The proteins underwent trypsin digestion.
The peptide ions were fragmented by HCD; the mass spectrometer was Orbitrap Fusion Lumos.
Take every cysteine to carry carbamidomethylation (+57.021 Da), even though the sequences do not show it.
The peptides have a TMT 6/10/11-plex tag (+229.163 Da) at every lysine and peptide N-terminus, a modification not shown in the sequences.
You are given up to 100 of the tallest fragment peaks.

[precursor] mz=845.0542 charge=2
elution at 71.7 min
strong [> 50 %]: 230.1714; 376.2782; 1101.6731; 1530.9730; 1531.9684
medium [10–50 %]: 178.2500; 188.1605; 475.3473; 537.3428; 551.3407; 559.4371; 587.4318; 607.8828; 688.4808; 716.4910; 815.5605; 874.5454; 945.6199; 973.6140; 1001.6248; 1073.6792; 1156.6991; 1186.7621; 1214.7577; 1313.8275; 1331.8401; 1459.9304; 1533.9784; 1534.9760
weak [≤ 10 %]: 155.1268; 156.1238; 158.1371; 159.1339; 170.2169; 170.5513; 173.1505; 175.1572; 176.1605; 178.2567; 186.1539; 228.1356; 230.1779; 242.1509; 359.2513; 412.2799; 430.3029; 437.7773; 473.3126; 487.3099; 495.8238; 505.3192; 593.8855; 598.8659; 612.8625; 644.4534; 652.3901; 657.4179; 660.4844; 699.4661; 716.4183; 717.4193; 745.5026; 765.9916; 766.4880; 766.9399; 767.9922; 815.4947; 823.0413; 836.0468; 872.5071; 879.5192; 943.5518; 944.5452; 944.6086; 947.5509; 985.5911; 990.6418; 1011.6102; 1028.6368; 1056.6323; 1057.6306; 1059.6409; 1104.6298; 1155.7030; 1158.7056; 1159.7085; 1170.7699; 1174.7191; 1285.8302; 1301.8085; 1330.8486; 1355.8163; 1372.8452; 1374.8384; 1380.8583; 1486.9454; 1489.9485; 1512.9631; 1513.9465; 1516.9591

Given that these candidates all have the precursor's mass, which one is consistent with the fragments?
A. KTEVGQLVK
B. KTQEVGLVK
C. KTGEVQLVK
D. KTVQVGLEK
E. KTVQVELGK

Answer: C (KTGEVQLVK). Count of matched b and y ions: 14 for A, 11 for B, 19 for C, 7 for D and 6 for E.

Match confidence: 0.99
What each peak is: 230.1714 cleaved tag, 376.2782 y_1, 1101.6731 b_6, 1214.7577 b_7, 874.5454 b_4, 1313.8275 b_8, 587.4318 b_1, 973.6140 b_5, 551.3407 b_6(2+), 475.3473 y_2, 1186.7621 a_7, 716.4910 y_4, 1073.6792 a_6, 1001.6248 y_7, 815.5605 y_5, 945.6199 a_5, 559.4371 a_1, 607.8828 b_7(2+), 688.4808 b_2, 836.0468 precursor-18(2+), 1285.8302 a_8, 745.5026 b_3, 437.7773 b_4(2+), 660.4844 a_2, 487.3099 b_5(2+), 657.4179 b_8(2+), 699.4661 y_4-17, 944.6086 y_6, 228.1356 internal VQ, 359.2513 y_1-17, 242.1509 internal QL